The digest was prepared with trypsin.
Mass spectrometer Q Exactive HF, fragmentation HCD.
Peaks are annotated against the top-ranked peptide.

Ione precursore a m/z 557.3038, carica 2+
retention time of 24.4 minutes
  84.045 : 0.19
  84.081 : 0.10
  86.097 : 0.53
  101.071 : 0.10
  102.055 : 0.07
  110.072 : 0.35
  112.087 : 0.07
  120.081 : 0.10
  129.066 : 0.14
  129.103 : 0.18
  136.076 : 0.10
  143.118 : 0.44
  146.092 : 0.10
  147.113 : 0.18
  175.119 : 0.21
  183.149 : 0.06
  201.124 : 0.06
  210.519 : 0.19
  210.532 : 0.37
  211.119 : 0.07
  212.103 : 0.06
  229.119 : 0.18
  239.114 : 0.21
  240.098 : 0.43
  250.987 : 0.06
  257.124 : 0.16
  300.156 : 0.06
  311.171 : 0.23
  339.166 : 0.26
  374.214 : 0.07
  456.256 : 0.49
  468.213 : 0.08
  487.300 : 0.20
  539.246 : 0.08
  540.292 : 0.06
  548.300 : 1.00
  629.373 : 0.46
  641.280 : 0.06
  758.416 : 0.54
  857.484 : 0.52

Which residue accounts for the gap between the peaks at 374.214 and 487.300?
Here the gap is 113.086, a match for leucine or isoleucine (L/I) with its residue mass of 113.084.

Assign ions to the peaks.
175.119 is y1 +R, 374.214 is y3 +QA, 487.300 is y4 +L, 629.373 is y6 +AA, 758.416 is y7 +E, 857.484 is y8 +V, 257.124 is b2 +QQ, 239.114 is b2-H2O, 240.098 is b2-NH3, 339.166 is b3-NH3, 468.213 is b4-NH3, 539.246 is b5-NH3, 101.071 is a1, 548.300 is prec-H2O++, 201.124 is int(VE-CO), 229.119 is int(VE), 300.156 is int(VEA), 84.045 is immonium E-H2O, 86.097 is immonium L/I, 102.055 is immonium E, 112.087 is immonium R-NH3

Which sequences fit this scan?
QQVEAALQAR (confidence 99%)

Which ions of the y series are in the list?
y1, y3, y4, y6, y7 and y8.